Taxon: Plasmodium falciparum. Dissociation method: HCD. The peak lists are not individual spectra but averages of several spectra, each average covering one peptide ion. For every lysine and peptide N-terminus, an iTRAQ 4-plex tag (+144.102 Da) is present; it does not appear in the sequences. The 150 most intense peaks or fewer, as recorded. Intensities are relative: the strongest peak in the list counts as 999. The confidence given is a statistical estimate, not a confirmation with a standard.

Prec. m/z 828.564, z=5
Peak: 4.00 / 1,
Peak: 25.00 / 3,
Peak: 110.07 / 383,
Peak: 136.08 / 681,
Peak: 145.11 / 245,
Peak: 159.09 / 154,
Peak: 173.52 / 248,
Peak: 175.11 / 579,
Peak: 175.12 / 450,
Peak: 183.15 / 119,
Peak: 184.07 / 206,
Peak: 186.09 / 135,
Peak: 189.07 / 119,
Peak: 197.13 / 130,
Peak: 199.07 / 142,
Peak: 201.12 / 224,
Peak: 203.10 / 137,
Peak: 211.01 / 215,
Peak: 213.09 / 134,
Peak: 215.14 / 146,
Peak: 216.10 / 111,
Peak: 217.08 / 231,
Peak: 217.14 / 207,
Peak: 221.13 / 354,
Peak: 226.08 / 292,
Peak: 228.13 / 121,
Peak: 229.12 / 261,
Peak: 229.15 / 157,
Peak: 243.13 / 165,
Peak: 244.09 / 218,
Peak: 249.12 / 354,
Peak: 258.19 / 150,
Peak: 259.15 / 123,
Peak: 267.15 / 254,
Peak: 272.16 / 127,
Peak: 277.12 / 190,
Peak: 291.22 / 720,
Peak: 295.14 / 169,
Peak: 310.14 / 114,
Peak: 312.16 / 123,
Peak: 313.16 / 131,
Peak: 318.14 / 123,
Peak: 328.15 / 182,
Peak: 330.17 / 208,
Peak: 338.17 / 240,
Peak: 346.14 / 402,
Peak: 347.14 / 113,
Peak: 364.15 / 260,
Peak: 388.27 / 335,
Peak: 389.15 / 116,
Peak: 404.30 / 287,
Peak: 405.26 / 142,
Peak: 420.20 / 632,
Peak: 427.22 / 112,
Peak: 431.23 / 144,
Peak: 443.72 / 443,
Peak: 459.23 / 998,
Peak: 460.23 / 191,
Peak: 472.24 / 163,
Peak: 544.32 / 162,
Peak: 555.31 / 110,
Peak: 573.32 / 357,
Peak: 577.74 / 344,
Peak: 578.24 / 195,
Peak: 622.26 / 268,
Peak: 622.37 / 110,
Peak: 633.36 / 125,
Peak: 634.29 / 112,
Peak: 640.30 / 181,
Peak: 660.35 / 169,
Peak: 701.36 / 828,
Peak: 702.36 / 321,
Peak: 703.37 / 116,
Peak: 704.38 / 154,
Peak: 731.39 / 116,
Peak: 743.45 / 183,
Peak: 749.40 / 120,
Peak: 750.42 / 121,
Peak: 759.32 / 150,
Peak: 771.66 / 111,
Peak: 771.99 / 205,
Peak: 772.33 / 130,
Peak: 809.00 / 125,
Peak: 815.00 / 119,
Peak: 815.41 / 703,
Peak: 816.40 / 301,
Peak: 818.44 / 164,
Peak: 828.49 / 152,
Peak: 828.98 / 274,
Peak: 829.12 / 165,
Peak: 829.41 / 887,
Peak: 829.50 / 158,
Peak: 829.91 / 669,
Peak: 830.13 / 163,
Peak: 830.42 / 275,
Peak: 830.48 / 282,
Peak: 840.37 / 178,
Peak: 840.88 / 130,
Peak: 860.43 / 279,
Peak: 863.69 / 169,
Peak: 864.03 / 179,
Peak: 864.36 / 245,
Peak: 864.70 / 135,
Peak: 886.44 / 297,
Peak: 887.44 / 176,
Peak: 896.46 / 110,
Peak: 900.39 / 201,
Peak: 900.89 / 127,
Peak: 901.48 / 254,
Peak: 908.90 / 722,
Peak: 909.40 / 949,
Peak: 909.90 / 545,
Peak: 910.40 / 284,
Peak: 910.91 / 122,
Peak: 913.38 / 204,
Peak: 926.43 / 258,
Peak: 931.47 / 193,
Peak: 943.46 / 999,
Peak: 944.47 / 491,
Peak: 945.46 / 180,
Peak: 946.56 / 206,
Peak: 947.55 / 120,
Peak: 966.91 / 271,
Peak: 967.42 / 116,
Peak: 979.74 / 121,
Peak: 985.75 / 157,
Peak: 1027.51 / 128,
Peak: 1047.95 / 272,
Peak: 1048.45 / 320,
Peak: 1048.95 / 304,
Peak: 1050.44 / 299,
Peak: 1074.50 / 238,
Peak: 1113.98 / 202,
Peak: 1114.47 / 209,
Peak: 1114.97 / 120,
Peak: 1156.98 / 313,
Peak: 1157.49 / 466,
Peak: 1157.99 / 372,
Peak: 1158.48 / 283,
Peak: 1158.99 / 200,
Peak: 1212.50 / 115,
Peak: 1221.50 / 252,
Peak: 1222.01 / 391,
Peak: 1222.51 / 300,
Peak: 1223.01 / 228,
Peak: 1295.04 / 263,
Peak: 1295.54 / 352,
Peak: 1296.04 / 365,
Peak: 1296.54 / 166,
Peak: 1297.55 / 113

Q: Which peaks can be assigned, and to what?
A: {"175.12": "y1 +R", "420.20": "y3 +MN", "622.26": "y5 +SD", "759.32": "y6 +H", "1050.44": "y8 +QY", "840.37": "y13²⁺", "908.90": "y14²⁺ +H", "1047.95": "y16²⁺ +YD", "1156.98": "y18²⁺ +SM", "771.66": "y18³⁺", "1221.50": "y19²⁺ +E", "1295.04": "y20²⁺ +F", "863.69": "y20³⁺", "259.15": "b1 +N", "459.23": "b3 +EA", "701.36": "b5 +LE", "815.41": "b6 +N", "886.44": "b7 +A", "943.46": "b8 +G", "1074.50": "b9 +M", "900.39": "y14-NH3²⁺", "1212.50": "y19-H2O²⁺", "926.43": "b8-NH3", "431.23": "a3", "312.16": "internal LDT-H2O", "330.17": "internal LDT", "346.14": "internal DTF-H2O", "364.15": "internal DTF", "110.07": "H immonium", "136.08": "Y immonium", "145.11": "tag ion", "347.14": "internal DTF-H2O iso1", "460.23": "b3 iso1", "702.36": "b5 iso1", "703.37": "b5 iso2", "771.99": "y18³⁺ iso1", "772.33": "y18³⁺ iso2", "816.40": "b6 iso1", "840.88": "y13²⁺ iso1", "864.03": "y20³⁺ iso1", "864.36": "y20³⁺ iso2", "864.70": "y20³⁺ iso3", "887.44": "b7 iso1", "900.89": "y14-NH3²⁺ iso1", "909.40": "y14²⁺ iso1", "909.90": "y14²⁺ iso2", "910.40": "y14²⁺ iso3", "944.47": "b8 iso1", "945.46": "b8 iso2", "1048.45": "y16²⁺ iso1", "1048.95": "y16²⁺ iso2", "1157.49": "y18²⁺ iso1", "1157.99": "y18²⁺ iso2", "1158.48": "y18²⁺ iso3", "1222.01": "y19²⁺ iso1", "1222.51": "y19²⁺ iso2", "1223.01": "y19²⁺ iso3", "1295.54": "y20²⁺ iso1", "1296.04": "y20²⁺ iso2", "1296.54": "y20²⁺ iso3"}

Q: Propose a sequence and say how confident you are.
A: NEALENAGMLDTFFESMYDHMNRLDQYHSDMNR (prob. 0.99)